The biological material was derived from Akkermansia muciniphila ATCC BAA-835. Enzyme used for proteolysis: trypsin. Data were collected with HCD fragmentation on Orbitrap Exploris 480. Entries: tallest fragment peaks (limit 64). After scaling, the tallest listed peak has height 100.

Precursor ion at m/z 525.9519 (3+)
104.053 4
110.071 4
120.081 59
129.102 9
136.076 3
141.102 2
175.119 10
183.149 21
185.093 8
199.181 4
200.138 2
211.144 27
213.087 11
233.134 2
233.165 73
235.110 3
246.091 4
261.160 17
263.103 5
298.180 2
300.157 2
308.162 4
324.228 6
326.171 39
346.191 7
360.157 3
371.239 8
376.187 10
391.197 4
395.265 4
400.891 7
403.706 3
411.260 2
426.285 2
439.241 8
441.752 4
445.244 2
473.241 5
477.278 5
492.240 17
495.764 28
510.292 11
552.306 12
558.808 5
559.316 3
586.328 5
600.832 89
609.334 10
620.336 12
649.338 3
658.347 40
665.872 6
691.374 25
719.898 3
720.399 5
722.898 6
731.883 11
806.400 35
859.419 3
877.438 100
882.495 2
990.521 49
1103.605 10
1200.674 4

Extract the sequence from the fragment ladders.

With a charge of 3+, the precursor at m/z 525.9519 amounts to 1574.834 Da as a neutral molecule.

y fragments, read from the C-terminus, starting with one water and one proton (19.018):
y1 175.119: +156.101 = R
y3 391.197: +216.078 = a gap, perhaps C + L/I, or D + T, or E + S
y4 492.240: +101.043 = T
y5 620.336: +128.096 = K
y6 691.374: +71.038 = A
y7 806.400: +115.026 = D
y8 877.438: +71.038 = A
y9 990.521: +113.083 = L/I
y10 1103.605: +113.084 = L/I
The gap from the last y ion to the whole peptide (MH+) is 472.24, which corresponds to a stretch of undetermined residues

Reading from the N-terminal end, the b series starts at a proton (1.007):
b2 261.160: +260.153 = a gap, perhaps F + L/I
b3 376.187: +115.027 = D
b4 473.241: +97.054 = P
b5 586.328: +113.087 = L/I

The steps fix <260.153>DPLLADAKT<216.078>R, where a mass stands for residues that they leave open. Mass does not tell L from I, so L stands for either.

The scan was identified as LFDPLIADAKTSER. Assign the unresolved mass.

260.153: LF, 260.152 by calculation
216.078: SE, 216.075 by calculation
Whole peptide: calculated 1574.830 Da, measured 1574.834.

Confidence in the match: 99%
Labelled peaks: 120.08 Imm-F; 175.12 y1; 183.15 PL-28 internal; 185.09 DP-28 internal; 200.14 AK internal; 211.14 PL internal; 213.09 DP internal; 233.17 a2; 235.11 FD-28 internal; 261.16 b2; 263.10 FD internal; 300.16 IAD internal; 324.23 PLI internal; 326.17 DPL internal; 346.19 y6^2+; 360.16 FDP internal; 376.19 b3; 391.20 y3; 395.27 PLIA internal; 400.89 y11^3+; 403.71 y7^2+; 445.24 a4; 473.24 b4; 492.24 y4; 495.76 y9^2+; 510.29 PLIAD internal; 552.31 y10^2+; 586.33 b5; 600.83 y11^2+; 620.34 y5; 649.34 y12-18^2+; 658.35 y12^2+; 691.37 y6; 731.88 y13^2+; 806.40 y7; 859.42 y8-18; 877.44 y8; 990.52 y9; 1103.61 y10